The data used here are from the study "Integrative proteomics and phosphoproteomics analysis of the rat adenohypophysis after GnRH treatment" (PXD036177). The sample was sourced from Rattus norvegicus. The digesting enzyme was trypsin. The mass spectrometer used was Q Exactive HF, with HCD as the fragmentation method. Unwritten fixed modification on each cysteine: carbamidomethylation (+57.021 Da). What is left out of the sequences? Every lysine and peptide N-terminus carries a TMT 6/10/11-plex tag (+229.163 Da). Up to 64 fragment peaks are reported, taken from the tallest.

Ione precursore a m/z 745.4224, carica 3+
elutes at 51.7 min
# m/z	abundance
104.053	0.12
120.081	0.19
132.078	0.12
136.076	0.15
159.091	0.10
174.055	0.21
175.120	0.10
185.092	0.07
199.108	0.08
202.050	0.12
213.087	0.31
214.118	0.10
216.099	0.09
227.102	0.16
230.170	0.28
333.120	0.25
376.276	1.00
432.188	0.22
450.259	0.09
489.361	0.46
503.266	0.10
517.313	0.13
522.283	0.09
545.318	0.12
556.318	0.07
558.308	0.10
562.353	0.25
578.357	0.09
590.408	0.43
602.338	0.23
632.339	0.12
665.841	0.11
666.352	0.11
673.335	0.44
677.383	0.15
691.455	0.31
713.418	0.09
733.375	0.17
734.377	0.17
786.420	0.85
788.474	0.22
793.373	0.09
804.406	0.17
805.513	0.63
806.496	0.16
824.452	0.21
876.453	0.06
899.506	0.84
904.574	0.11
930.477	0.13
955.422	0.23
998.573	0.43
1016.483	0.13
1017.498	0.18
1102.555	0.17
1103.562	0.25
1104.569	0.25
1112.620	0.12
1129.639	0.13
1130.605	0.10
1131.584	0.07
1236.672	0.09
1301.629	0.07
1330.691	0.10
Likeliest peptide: VNDDIIVNW[+31.9898]VNTTLK - 90%
Elemental formula: C94[13C]8H166N22[15N]2O31; Mass error: +4.2 ppm; Share of listed intensity explained: 49%; Neutral mass: 2233.245 Da
Explained peaks: W immonium = 159.091 | int. VN = 214.118 | int. NT = 216.099 | intact tag = 230.170 | int. NW[+31.9898] = 333.120 | y1 = 376.276 | int. VNW[+31.9898] = 432.188 | y2 = 489.361 | b3 = 558.308 | y3 = 590.408 | b4 = 673.335 | y4 = 691.455 | b5 = 786.420 | y5-NH3 = 788.474 | b6 = 899.506 | y6 = 904.574 | b7 = 998.573 | b8 = 1112.620 | y8 = 1236.672 | b9 = 1330.691